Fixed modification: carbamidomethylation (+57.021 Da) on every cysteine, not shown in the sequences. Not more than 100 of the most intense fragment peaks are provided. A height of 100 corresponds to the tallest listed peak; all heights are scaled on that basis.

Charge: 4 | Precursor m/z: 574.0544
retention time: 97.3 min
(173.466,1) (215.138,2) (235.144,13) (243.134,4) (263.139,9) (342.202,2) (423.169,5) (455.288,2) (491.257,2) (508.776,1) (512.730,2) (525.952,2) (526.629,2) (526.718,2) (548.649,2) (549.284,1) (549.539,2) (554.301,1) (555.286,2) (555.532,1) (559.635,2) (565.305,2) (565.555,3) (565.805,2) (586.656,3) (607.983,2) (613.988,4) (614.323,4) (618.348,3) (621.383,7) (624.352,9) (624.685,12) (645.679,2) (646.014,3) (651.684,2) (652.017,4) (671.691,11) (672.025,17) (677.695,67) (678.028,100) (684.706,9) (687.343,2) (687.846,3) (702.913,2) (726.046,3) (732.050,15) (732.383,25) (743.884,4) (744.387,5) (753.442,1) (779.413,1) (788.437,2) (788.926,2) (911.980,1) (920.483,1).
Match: VYCIDHTYTTIRVPVAASVK (confidence 0.90)
Modified residues: only the fixed ones | Chemical formula: C103H165N27O30S | Monoisotopic mass: 2292.1936 Da | Error: -2.2 ppm | Cleavages seen: 7 of 19 | Protein: Rap guanine nucleotide exchange factor 4 (Rapgef4, Q9EQZ6) | Residues: 674-693 | Protein's organism: Mus musculus | Measured neutral mass: 2292.188 Da | Residues whose order the peaks leave open: D5-H6, T9-K20
Fragment ions: a2 (235.144), b2 (263.139), b3 (423.169), y16+++ (586.656), y12++ (621.383), y17+++ (624.352), y17+++ iso1 (624.685), y18+++ (677.695), y18+++ iso1 (678.028), y13++ (702.913), y19+++ (732.050), y19+++ iso1 (732.383), y14++ (753.442)

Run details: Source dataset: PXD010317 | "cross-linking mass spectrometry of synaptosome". Organism of origin: Mus musculus. Sample conditions: run type: fraction series; strain: C57BL/6; material: hippocampus; extract: synaptosome fraction; treatment: DSSO cross-linking; fraction: SCX fraction 17. Protease: trypsin. For these measurements the instrument was LTQ Orbitrap Elite and fragmentation was done by CID.